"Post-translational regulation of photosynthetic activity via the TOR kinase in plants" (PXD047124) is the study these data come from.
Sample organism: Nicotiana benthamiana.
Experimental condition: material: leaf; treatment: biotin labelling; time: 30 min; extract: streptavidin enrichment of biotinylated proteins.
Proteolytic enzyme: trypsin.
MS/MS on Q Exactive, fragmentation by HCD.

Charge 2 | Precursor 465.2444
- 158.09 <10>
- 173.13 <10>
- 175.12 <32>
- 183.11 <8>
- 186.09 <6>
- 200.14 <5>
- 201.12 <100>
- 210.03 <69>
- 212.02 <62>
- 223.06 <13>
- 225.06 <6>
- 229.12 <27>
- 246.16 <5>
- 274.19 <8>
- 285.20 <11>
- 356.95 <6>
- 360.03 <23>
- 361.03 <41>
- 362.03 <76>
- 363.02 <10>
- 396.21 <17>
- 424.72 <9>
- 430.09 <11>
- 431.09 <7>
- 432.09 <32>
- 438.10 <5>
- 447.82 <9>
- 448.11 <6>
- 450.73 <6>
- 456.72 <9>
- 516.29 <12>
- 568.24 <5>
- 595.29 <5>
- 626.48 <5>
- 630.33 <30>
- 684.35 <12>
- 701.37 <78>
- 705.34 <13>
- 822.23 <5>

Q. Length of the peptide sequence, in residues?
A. It has 8 residues.

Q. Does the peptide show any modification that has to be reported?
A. No.

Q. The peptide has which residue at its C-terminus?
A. Arginine, written R.

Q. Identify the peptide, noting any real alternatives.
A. DLANNQVR
Confidence in the match: high, 98%

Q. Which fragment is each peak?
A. 175.12 (y1); 274.19 (y2); 516.29 (y4); 630.33 (y5); 701.37 (y6); 229.12 (b2); 158.09 (y1-NH3); 684.35 (y6-NH3); 201.12 (a2)

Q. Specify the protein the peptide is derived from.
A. proline--tRNA ligase (LOC104226125, A0A1U7WCD8, Nicotiana sylvestris), residues 387 to 394; number of other genes with the same peptide: 7.

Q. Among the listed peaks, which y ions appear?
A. y1, y2, y4, y5 and y6.

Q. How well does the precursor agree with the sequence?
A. Error in ppm: +1.7 (calculated m/z 465.2436).